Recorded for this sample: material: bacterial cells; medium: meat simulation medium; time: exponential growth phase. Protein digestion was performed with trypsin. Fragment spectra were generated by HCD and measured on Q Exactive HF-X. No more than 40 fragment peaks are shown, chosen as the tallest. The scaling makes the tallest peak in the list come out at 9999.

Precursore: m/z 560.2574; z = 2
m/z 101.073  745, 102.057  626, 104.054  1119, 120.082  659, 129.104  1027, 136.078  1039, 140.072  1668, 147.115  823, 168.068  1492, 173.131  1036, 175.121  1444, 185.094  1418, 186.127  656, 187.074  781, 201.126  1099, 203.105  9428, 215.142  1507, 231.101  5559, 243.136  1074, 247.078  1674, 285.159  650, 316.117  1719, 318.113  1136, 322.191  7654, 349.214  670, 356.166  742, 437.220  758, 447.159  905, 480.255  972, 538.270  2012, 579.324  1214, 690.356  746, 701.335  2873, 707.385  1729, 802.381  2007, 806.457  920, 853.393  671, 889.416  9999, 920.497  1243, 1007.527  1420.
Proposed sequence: TESTYTDFR, 0.99
Mass error: +10.9 ppm | Order not shown by the fragments: T1-E2
Assigned peaks: imm E 102.057; imm F 120.082; imm Y 136.078; y1 175.121; a2 203.105; b2 231.101; y2 322.191; y3 437.220; y4 538.270; y5 701.335; y6 802.381; y7 889.416